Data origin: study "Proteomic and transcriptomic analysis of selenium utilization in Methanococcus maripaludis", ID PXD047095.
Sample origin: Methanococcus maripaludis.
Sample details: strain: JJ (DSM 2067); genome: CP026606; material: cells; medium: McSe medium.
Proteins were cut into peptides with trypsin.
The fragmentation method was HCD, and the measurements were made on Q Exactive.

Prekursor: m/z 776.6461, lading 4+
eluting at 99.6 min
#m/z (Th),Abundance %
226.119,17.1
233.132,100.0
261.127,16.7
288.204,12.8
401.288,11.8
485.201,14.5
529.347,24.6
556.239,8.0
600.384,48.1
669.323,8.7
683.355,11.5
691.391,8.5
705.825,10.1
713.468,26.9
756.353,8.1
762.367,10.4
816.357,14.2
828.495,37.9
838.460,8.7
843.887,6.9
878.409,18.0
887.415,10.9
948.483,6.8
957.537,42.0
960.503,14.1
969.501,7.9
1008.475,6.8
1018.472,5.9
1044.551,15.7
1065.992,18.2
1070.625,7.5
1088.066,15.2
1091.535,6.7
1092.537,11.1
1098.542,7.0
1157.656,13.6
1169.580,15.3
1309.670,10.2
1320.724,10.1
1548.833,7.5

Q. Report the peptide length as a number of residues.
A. 28 residues in total.

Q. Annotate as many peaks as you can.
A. 288.204 (y2); 401.288 (y3); 529.347 (y4); 600.384 (y5); 713.468 (y6); 828.495 (y7); 957.537 (y8); 1070.625 (y9); 1157.656 (y10); 1320.724 (y11); 1548.833 (y13); 960.503 (y16^2+); 1044.551 (y18^2+); 1088.066 (y19^2+); 1309.670 (y24^2+); 948.483 (y26^3+); 261.127 (b2); 816.357 (b8); 1008.475 (b19-18^2+); 233.132 (a2); 226.119 (int PQ); 485.201 (int PQGSD); 556.239 (int PQGSDA)

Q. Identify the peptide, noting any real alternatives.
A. M(ox)IPQGSDAISPAPHHDIYSIEDLAQLIR (confidence 0.99)

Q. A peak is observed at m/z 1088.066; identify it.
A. Peak m/z 1088.066 -> y19^2+: the last 19 residues (SPAPHHDIYSIEDLAQLIR), charge 2+.

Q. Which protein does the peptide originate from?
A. Archaeal glutamate synthase [NADPH] (gltB, A0A2L1CAS6), residues 277 to 304 (other genes whose proteins hold it: 7).

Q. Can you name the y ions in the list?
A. y2, y3, y4, y5, y6, y7, y8, y9, y10, y11, y13, y16, y18, y19, y24 and y26.

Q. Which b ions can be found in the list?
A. b2 and b8.